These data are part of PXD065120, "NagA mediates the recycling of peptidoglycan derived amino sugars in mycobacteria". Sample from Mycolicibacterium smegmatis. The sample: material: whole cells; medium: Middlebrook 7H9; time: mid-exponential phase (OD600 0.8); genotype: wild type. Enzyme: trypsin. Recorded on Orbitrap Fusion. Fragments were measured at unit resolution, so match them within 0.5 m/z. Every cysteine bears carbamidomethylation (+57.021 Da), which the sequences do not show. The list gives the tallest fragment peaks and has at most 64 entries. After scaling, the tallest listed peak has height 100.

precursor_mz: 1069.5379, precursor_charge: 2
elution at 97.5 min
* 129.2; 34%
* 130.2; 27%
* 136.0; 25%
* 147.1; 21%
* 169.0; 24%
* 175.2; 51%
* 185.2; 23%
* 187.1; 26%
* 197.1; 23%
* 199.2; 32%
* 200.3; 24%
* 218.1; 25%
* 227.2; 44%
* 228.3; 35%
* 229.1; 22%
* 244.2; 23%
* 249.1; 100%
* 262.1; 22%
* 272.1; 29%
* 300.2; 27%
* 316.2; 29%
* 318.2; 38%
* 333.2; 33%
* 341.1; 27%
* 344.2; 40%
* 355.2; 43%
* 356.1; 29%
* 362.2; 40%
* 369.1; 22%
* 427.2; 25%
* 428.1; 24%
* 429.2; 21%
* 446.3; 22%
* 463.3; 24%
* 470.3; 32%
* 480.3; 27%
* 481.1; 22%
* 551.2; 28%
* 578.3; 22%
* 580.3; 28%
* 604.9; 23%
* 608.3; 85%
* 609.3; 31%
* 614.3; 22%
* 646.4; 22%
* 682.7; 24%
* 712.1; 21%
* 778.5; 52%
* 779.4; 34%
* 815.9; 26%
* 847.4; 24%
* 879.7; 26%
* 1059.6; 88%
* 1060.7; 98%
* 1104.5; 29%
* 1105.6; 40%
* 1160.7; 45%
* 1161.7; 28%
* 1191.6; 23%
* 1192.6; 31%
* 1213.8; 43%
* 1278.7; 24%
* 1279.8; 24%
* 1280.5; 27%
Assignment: M(ox)TLTDGTELTPALGIGAFADK
Estimated probability: 0.99
Explained intensity: 44%
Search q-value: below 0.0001
Neutral mass: 2137.061 Da
Order taken from the database: M1-T2, G6-L9, P11-L13, G14-I15
Fragment matches:
147.1,y1
262.1,y2
333.2,y3
480.3,y4
551.2,y5
608.3,y6
778.5,y8
1059.6,y11
1160.7,y12
249.1,b2
362.2,b3
463.3,b4
578.3,b5
129.2,y1-H2O
244.2,y2-H2O
316.2,y3-NH3
344.2,b3-H2O
847.4,b8-H2O
1060.7,p-H2O(2+)
609.3,y6 isotope
779.4,y8 isotope
1161.7,y12 isotope